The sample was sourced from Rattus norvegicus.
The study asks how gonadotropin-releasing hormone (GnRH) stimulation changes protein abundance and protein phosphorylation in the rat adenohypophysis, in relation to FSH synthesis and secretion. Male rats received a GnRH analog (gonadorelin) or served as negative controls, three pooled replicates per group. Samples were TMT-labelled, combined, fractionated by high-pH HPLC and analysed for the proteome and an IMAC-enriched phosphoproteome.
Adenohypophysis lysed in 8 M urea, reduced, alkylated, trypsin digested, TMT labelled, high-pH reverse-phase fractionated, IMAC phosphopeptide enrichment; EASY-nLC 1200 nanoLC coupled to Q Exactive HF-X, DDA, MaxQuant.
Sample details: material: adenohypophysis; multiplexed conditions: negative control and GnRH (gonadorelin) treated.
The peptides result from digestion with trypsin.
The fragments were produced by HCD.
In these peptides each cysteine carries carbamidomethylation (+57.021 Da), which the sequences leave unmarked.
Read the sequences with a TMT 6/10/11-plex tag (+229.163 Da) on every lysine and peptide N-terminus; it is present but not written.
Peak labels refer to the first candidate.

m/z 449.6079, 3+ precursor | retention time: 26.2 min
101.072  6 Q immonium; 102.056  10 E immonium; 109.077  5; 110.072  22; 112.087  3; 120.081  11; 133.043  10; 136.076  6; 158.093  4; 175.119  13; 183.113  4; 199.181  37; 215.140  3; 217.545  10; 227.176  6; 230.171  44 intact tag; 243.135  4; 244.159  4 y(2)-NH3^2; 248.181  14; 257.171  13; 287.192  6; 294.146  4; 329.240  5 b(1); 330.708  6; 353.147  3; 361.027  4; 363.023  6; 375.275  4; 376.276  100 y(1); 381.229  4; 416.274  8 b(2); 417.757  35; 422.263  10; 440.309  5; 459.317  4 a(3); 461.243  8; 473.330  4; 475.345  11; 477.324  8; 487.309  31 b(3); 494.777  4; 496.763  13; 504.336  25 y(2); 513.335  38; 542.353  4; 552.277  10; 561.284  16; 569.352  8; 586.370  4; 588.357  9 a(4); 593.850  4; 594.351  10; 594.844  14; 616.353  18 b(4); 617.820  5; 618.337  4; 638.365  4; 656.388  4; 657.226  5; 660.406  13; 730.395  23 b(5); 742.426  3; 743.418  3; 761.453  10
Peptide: VSAENLQK
Match confidence: near certain
Modifications: only the fixed ones
Chemical formula: C53[13C]8H105N13[15N]2O18
Monoisotopic mass: 1345.7971 Da
Backbone bonds with an ion: 7 of 7
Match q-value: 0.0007
Organism: Rattus norvegicus
Order not shown by the fragments: none